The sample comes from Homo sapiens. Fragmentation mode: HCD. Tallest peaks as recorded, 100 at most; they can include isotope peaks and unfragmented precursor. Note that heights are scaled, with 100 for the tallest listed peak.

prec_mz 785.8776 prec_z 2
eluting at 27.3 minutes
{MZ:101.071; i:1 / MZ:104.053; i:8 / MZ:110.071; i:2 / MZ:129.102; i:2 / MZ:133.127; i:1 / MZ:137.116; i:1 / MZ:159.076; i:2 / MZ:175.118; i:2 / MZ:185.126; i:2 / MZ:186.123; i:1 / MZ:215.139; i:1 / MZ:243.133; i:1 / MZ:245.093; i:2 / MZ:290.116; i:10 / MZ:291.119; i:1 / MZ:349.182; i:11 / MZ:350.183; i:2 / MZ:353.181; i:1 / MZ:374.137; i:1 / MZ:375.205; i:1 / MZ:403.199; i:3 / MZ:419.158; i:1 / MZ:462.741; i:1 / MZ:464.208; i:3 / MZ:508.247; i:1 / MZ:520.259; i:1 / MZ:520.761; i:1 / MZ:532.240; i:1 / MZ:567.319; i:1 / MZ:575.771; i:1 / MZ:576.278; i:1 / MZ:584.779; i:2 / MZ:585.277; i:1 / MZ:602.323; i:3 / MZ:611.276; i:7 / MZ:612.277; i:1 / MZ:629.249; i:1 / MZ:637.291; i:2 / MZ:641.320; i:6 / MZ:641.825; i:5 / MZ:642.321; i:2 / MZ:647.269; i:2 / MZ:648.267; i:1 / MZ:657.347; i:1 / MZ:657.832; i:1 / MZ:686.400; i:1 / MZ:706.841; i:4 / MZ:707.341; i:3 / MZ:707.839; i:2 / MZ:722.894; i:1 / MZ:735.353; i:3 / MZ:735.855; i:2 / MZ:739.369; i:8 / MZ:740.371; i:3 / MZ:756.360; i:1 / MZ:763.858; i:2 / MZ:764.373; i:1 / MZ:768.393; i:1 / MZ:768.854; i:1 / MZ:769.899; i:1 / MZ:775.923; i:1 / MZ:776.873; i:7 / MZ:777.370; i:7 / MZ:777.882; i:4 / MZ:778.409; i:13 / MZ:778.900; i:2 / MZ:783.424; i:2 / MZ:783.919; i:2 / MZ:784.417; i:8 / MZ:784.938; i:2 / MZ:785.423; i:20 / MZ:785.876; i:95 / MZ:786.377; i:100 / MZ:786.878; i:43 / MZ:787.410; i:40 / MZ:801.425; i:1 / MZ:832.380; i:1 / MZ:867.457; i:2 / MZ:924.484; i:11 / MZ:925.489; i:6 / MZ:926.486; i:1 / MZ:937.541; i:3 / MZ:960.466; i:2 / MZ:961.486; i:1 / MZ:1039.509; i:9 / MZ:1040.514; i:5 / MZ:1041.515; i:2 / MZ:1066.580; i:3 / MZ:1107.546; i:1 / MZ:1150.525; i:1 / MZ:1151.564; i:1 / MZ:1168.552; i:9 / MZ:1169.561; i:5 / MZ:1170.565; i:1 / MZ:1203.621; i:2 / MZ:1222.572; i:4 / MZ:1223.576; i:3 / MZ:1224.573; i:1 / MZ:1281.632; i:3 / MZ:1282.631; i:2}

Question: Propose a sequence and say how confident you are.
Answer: TGMLEDGKKFDSSR, probability 99%

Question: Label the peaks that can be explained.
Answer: 104.05 Imm-M, 159.08 b2, 175.12 y1, 186.12 int(GK), 215.14 int(LE-CO), 243.13 int(LE), 290.12 b3, 291.12 b3 13C, 349.18 y3, 350.18 y3 13C, 375.21 a4, 403.20 b4, 462.74 y8++, 464.21 y4, 520.26 y9++, 532.24 b5, 575.77 y10-H2O++, 576.28 y10-H2O++ 13C, 584.78 y10++, 585.28 y10++ 13C, 611.28 y5, 612.28 y5 13C, 629.25 b6-H2O, 641.32 y11++, 641.83 y11++ 13C, 642.32 y11++ 13C2, 647.27 b6, 648.27 b6 13C, 706.84 y12++, 707.34 y12++ 13C, 707.84 y12++ 13C2, 735.35 y13++, 735.86 y13++ 13C, 739.37 y6, 740.37 y6 13C, 776.87 parent-H2O++, 777.37 parent-H2O++ 13C, 785.88 parent++, 786.38 parent++ 13C, 786.88 parent++ 13C2, 832.38 b8, 867.46 y7, 924.48 y8, 925.49 y8 13C, 926.49 y8 13C2, 1039.51 y9, 1040.51 y9 13C, 1041.52 y9 13C2, 1107.55 b10, 1168.55 y10, 1169.56 y10 13C, 1170.57 y10 13C2, 1222.57 b11, 1223.58 b11 13C, 1224.57 b11 13C2, 1281.63 y11, 1282.63 y11 13C

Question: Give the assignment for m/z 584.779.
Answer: m/z 584.779 is y10++: the last 10 residues (EDGKKFDSSR), charge 2+.

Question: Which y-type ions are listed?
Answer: y1, y3, y4, y5, y6, y7, y8, y9, y10, y11, y12 and y13.

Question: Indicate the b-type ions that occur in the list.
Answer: b2, b3, b4, b5, b6, b8, b10 and b11.